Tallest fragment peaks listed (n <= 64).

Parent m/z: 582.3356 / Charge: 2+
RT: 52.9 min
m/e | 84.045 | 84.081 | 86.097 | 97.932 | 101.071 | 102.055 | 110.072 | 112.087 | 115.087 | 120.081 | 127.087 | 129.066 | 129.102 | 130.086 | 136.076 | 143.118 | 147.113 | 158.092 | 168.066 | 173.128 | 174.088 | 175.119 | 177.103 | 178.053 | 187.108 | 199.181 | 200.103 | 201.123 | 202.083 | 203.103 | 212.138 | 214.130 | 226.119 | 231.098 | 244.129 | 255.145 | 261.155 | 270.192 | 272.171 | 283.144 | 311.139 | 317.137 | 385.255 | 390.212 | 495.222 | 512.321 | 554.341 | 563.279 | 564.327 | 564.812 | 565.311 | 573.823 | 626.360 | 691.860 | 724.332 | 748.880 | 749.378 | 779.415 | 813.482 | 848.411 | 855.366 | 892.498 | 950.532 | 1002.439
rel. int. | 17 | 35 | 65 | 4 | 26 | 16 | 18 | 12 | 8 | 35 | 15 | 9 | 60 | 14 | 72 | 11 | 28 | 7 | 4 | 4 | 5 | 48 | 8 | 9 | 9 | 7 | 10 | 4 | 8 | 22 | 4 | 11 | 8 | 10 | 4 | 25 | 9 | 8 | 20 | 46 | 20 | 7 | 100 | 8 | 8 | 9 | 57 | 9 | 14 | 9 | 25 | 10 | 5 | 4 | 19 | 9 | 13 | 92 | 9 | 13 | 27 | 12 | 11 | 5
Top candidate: (cam)-RHISLDIPR (60%); or RH(cam)ISLDIPR (10%); or none of these (30%)
The fragments leave the site open.
Neutral mass: 1162.657 Da
Annotated peaks (top candidate): [(385.26, "y3"), (779.42, "b6"), (86.10, "immonium L/I"), (175.12, "y1"), (255.15, "y2-NH3"), (272.17, "y2"), (110.07, "immonium H"), (892.50, "b7"), (112.09, "immonium R-NH3"), (950.53, "y8"), (214.13, "b1"), (573.82, "prec-NH3 2+"), (813.48, "y7"), (390.21, "b6 2+"), (158.09, "y1-NH3")]

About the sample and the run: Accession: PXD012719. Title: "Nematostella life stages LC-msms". The sample is from Nematostella vectensis. The study compares proteomes, especially toxin abundances, across life stages of the sea anemone Nematostella vectensis. Unfertilized eggs (4 replicates) were re-run separately from other stages to avoid carry-over of abundant adult toxins, and one adult female sample was re-run for comparability with the earlier dataset. Proteins were cut into peptides with trypsin. Fragmentation was carried out by HCD, with Q Exactive as the instrument.